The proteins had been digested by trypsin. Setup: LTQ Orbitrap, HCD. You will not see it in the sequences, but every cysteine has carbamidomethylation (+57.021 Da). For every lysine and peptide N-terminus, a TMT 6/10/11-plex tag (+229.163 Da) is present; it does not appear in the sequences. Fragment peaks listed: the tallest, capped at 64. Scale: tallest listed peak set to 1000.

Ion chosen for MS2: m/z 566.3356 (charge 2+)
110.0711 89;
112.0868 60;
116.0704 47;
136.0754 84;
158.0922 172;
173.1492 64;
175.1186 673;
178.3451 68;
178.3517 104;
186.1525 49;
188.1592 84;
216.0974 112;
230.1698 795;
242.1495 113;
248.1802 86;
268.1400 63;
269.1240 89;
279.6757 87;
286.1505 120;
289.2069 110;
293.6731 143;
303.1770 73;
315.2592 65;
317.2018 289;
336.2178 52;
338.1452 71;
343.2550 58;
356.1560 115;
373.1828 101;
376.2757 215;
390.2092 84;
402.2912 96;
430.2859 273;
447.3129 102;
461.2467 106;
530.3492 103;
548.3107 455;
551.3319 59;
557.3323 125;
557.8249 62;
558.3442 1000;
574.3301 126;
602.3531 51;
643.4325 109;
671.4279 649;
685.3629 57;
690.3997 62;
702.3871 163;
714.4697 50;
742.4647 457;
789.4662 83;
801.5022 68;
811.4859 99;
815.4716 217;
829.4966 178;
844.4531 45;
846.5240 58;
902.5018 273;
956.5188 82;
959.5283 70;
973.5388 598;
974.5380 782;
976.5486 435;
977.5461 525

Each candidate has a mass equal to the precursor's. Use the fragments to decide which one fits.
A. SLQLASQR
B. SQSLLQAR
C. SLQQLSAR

A fits best.

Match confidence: confident, 99%
Peak labels:
558.3442: b3+
230.1698: tag ion
175.1186: y1+
671.4279: b4+
742.4647: b5+
317.2018: b1+
430.2859: b2+
815.4716: y7+
829.4966: b6+
158.0922: y1-NH3+
702.3871: y6+
574.3301: y5+
557.3323: prec-H2O++
286.1505: y2-NH3+
242.1495: int LQ
216.0974: int SQ
289.2069: a1+
643.4325: a4+
461.2467: y4+
530.3492: a3+
373.1828: y3-NH3+
811.4859: b6-H2O+
402.2912: a2+
390.2092: y3+
303.1770: y2+
801.5022: a6+
557.8249: prec-NH3++
112.0868: Imm-R-NH3
685.3629: y6-NH3+
714.4697: a5+